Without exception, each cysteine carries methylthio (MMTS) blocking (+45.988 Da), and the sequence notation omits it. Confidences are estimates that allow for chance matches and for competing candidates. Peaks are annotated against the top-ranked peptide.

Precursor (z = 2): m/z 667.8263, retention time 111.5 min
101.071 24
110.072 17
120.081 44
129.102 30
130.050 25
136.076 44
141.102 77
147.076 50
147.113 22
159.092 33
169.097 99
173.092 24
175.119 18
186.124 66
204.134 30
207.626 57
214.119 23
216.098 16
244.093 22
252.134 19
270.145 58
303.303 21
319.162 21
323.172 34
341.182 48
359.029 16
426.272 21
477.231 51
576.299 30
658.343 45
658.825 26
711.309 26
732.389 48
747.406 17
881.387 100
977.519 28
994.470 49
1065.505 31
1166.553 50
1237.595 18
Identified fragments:
y1 +K: 147.113
y2 +G: 204.134
y3 +D: 319.162
y5 +SA: 477.231
y6 +V: 576.299
y8 +GV: 732.389
y9 +C: 881.387
y10 +L: 994.470
y11 +A: 1065.505
y12 +T: 1166.553
y13 +A: 1237.595
b2 +PA: 169.097
b3 +T: 270.145
b4 +A: 341.182
y1-H2O: 129.102
y2-H2O: 186.124
y7-NH3: 658.343
b3-H2O: 252.134
b4-H2O: 323.172
a2: 141.102
prec-H2O++: 658.825
int AT: 173.092
int ADG: 244.093
Proposed sequence: PATALCGVVSADGK - very strong
Modifications: only the fixed ones; Precursor mass error: +0.8 ppm; From protein: Sister chromatid cohesion protein PDS5 homolog A (Pds5a, Q6A026); Location: 8-21; Protein's organism: Mus musculus; Observed mass: 1333.638 Da

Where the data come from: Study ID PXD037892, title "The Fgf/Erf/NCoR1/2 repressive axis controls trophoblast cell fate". Origin (species): Mus musculus. Sample details: strain: TSGFP trophoblast stem cell line; material: trophoblast stem cells; genotype: Tbl1x-3xFlag overexpression; treatment: PD0325901; dose: 3 µM; extract: anti-FLAG co-immunoprecipitation of nuclear extract, on-bead digest; method: Q Exactive HF. The proteins had been digested by trypsin. Fragment ions were generated by HCD.